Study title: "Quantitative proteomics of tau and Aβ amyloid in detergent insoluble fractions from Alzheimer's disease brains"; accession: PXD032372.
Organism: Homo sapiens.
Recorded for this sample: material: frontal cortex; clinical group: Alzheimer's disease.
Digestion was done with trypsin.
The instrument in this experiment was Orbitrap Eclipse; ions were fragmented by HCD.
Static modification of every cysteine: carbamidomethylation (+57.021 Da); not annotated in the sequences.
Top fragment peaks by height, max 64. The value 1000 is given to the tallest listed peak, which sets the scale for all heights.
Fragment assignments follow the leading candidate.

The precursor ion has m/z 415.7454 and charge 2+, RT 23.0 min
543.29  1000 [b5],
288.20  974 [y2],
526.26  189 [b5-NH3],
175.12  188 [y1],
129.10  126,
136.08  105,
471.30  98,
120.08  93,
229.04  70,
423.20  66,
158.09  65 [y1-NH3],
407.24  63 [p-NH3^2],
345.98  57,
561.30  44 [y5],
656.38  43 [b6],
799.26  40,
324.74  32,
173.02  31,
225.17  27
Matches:
  RLSADIR, 85%
PTMs: none | Elemental formula: C34H63N13O11 | Precursor mass error: -0.9 ppm | Matched intensity: 77% | Cleavages seen: 3 of 6 | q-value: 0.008 | Source protein: Microtubule-associated serine/threonine-protein kinase 3 (MAST3, O60307) | Organism: Homo sapiens | Stretches of unproven order: R1-L2, S3-D5